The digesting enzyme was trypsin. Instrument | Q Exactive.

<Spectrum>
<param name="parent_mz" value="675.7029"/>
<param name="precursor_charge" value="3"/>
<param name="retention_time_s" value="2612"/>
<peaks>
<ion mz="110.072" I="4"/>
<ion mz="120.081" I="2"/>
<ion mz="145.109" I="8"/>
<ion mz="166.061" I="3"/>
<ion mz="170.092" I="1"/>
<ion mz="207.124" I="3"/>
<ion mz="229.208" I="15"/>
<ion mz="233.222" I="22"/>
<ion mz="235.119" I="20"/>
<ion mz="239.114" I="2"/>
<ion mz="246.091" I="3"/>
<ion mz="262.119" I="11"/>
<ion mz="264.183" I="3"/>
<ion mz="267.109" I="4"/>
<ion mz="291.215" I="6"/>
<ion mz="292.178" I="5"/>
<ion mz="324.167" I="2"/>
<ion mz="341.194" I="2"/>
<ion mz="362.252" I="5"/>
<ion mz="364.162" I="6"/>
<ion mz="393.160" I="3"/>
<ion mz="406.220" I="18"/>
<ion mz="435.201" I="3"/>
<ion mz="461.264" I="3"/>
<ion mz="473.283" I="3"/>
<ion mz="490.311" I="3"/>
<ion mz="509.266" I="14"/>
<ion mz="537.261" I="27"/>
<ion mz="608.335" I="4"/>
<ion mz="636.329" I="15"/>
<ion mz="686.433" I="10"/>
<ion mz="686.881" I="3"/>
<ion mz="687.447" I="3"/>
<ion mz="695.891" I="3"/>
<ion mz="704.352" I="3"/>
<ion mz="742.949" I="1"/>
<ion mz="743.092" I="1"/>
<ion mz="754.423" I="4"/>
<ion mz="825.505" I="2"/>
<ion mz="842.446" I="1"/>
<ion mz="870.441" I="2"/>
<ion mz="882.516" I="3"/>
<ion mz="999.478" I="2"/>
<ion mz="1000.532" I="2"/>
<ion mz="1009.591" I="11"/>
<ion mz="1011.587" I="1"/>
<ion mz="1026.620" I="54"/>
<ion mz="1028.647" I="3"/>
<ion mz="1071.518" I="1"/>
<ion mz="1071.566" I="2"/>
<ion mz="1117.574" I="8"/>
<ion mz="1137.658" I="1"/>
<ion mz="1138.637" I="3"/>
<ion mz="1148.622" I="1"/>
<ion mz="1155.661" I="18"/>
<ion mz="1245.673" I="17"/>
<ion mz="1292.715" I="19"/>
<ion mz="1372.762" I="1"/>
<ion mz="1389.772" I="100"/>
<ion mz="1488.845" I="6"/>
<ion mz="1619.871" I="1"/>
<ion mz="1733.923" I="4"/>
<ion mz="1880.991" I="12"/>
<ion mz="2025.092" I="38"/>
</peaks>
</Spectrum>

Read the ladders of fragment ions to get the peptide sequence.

For precursor m/z 675.7029 and charge 3+: neutral mass 2024.087 Da.

y ladder, starting at 19.018 for water plus a proton, read from the C-terminus:
y1 291.215: +272.197 = K(+144.10)
y2 362.252: +71.037 = A
y3 490.311: +128.059 = Q
y5 686.433: +196.122 = a mass that would fit P + V
y 1026.620: +340.187 = a gap, left open
y 1155.661: +129.041 = E
y 1292.715: +137.054 = H
y 1389.772: +97.057 = P
y 1488.845: +99.073 = V
y 1619.871: +131.026 = M
y 1733.923: +114.052 = N
From the last y ion to the intact peptide (MH+): 291.17 = F with the terminal +144.10

b ladder, read from the N-terminal end, beginning with a proton (1.007):
b1 292.178: +291.171 = F with the terminal +144.10
b2 406.220: +114.042 = N
b3 537.261: +131.041 = M
b4 636.329: +99.068 = V
b6 870.441: +234.112 = a mass that would fit A + Y, or F + S, or H + P
b7 999.478: +129.037 = E

Sequence with mass gaps: [iTRAQ4plex]-FNMVPHE(340.187 Da)(196.122 Da)QAK[iTRAQ4plex].

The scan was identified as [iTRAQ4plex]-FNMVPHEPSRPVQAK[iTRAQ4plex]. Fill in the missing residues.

340.187 Da is PSR, whose residues add up to 340.186.
196.122 Da is PV, whose residues add up to 196.121.
Total: 2024.087 Da calculated, 2024.087 Da from the precursor.

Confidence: near certain
Peak assignments: 110.072 (immonium H), 120.081 (immonium F), 145.109 (cleaved tag), 207.124 (int. PH-CO), 235.119 (int. PH), 239.114 (int. HE-CO), 246.091 (int. NM), 264.183 (a1+), 267.109 (int. HE), 291.215 (y1+), 292.178 (b1+), 341.194 (int. PSR), 362.252 (y2+), 364.162 (int. PHE), 406.220 (b2+), 473.283 (y3-NH3+), 490.311 (y3+), 509.266 (a3+), 537.261 (b3+), 608.335 (a4+), 636.329 (b4+), 686.433 (y5+), 686.881 (y11-NH3++), 704.352 (int. PHEPSR), 825.505 (y6-NH3+), 842.446 (a6+), 870.441 (b6+), 999.478 (b7+), 1009.591 (y8-NH3+), 1026.620 (y8+), 1137.658 (y9-H2O+), 1138.637 (y9-NH3+), 1155.661 (y9+), 1292.715 (y10+), 1389.772 (y11+), 1488.845 (y12+), 1619.871 (y13+), 1733.923 (y14+), 2025.092 (parent+)